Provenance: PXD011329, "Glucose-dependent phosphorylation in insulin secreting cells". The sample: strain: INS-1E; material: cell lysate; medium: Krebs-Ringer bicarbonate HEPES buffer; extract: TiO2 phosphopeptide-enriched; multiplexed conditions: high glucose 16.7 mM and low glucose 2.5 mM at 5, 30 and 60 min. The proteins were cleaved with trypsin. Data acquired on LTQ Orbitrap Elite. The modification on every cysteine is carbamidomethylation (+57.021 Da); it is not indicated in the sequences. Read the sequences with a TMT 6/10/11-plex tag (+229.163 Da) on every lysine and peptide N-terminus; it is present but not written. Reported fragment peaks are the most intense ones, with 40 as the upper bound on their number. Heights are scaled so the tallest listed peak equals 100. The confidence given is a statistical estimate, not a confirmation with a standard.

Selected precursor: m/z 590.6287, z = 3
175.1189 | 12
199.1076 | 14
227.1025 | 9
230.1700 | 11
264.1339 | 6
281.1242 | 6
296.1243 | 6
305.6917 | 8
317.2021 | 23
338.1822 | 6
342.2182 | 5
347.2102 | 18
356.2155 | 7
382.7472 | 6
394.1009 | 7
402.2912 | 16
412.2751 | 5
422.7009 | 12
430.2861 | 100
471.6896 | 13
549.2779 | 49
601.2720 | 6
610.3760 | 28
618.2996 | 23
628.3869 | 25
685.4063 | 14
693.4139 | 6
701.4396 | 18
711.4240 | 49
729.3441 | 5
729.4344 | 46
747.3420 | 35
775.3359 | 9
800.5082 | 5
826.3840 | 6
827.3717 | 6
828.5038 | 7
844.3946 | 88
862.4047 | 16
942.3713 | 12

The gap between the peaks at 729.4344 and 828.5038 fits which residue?
Peak-to-peak difference 99.0694; matches valine (V), residue mass 99.0684.

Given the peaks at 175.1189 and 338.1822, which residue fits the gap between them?
Peak-to-peak difference 163.0633; matches tyrosine (Y), residue mass 163.0633.

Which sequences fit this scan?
{"SLPTTVPES[+79.9663]PNYR": 0.99}

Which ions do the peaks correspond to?
y1 at 175.1189 | y2 at 338.1822 | y4 at 549.2779 | y7 at 942.3713 | y7++ at 471.6896 | b1 at 317.2021 | b2 at 430.2861 | b4 at 628.3869 | b5 at 729.4344 | b6 at 828.5038 | y5-H3PO4 at 618.2996 | y6-H3PO4 at 747.3420 | y7-H3PO4 at 844.3946 | y7-H3PO4++ at 422.7009 | b2-H2O at 412.2751 | b4-H2O at 610.3760 | b5-H2O at 711.4240 | a2 at 402.2912 | a5 at 701.4396 | a6 at 800.5082 | PT internal at 199.1076 | PE internal at 227.1025 | PES[+79.9663] internal at 394.1009 | cleaved tag at 230.1700

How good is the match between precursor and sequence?
The expected m/z is 590.6273, making the error +2.4 ppm.